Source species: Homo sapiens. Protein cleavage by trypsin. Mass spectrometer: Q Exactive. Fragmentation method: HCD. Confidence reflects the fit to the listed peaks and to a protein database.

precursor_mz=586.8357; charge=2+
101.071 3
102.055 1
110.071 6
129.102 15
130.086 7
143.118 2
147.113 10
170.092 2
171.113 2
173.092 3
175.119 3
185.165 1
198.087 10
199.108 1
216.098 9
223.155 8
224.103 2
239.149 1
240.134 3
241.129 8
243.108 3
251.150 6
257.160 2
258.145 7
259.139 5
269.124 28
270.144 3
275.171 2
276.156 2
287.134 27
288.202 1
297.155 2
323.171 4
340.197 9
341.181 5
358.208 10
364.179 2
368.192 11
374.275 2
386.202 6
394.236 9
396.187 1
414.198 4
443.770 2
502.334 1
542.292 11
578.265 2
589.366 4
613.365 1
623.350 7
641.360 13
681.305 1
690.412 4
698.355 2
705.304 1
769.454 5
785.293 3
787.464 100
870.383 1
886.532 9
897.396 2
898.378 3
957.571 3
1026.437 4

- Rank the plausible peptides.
    GGTAVPTSQKVK (confidence 0.99)

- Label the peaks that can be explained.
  [(101.071, "immonium Q"), (129.102, "y(1)-H2O"), (130.086, "y(1)-NH3"), (143.118, "internal AV-CO"), (147.113, "y(1)"), (171.113, "internal AV"), (173.092, "internal TA"), (198.087, "b(3)-H2O"), (199.108, "internal PT"), (216.098, "b(3)"), (257.160, "internal QK"), (259.139, "a(4)"), (269.124, "b(4)-H2O"), (287.134, "b(4)"), (358.208, "a(5)"), (368.192, "b(5)-H2O"), (374.275, "y(3)"), (386.202, "b(5)"), (394.236, "y(7)++"), (414.198, "internal PTSQ"), (443.770, "y(8)++"), (502.334, "y(4)"), (542.292, "internal PTSQK"), (589.366, "y(5)"), (641.360, "internal PTSQKV"), (690.412, "y(6)"), (769.454, "y(7)-H2O"), (787.464, "y(7)"), (886.532, "y(8)"), (957.571, "y(9)")]

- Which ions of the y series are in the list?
  y1, y3, y4, y5, y6, y7, y8 and y9.